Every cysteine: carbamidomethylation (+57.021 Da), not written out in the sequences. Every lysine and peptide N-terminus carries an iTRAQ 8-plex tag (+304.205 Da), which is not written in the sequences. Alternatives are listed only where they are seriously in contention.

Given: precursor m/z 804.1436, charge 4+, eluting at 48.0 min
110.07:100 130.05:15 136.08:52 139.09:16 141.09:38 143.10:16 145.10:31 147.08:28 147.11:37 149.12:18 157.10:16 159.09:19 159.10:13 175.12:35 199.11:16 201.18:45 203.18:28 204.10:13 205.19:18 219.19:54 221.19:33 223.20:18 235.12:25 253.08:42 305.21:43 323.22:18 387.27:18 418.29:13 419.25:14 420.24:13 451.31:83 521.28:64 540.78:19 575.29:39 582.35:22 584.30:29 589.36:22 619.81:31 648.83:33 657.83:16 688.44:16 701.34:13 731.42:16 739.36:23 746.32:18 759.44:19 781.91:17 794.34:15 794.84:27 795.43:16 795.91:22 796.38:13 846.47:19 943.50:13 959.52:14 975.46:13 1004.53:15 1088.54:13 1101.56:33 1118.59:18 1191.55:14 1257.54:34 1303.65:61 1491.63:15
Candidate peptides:
- NLGVDVTDFGSVTLPHPEDNEAGPSGER	0.90
PTMs: only the fixed ones
Formula: C130[13C]7H213N38[15N]O50
Mass error: -2.4 ppm
Explained intensity: 22%
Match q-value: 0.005
Protein's organism: Penaeus vannamei
Residues the ladder does not order: L2-G3, V4-D8, F9-L14, P15-H16, P17-E27
Fragment ions:
ion	m/z
imm(H)	110.07
intact tag	305.21
y1	175.12
y12	1257.54
b8-NH3	1101.56
y15-NH3(2+) iso1	794.84
b3	589.36
b8	1118.59
y14(2+)	746.32
y15-NH3(2+)	794.34
y14	1491.63
b1	419.25

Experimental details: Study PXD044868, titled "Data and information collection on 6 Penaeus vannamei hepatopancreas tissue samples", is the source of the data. In terms of species, the sample is from Penaeus vannamei. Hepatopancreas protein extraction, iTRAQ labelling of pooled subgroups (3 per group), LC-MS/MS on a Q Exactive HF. Sample details: material: hepatopancreas; treatment: white spot syndrome virus infection; time: 12 h post infection. The peptides result from digestion with trypsin. Instrument used: Q Exactive HF.